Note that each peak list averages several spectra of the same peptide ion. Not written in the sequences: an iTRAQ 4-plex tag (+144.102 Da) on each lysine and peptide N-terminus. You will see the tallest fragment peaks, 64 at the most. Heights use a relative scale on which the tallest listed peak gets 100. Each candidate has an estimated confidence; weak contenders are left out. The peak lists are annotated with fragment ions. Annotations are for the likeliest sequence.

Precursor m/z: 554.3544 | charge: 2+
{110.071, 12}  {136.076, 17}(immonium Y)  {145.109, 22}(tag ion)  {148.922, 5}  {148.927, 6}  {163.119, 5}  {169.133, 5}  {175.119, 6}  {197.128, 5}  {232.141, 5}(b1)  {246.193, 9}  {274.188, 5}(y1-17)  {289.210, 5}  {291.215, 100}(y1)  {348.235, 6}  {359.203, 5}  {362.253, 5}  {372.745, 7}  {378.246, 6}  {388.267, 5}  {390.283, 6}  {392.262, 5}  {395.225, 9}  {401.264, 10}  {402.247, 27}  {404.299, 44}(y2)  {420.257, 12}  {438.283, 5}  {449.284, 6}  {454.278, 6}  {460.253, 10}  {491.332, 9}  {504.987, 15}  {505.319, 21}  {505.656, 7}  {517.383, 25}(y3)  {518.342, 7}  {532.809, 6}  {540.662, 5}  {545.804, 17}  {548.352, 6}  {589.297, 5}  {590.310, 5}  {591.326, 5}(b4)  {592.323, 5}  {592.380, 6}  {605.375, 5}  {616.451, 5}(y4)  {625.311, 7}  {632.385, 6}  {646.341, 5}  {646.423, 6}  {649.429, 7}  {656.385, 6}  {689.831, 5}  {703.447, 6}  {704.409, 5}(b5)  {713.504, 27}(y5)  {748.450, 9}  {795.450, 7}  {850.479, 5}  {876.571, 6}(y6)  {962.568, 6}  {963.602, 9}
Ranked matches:
1. SYPVLLK	99%
Modified residues: only the fixed ones | Chemical formula: C48[13C]6H90N10[15N]2O12 | Residues the ladder does not order: none

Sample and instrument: organism=Plasmodium falciparum. The data were collected using HCD fragmentation.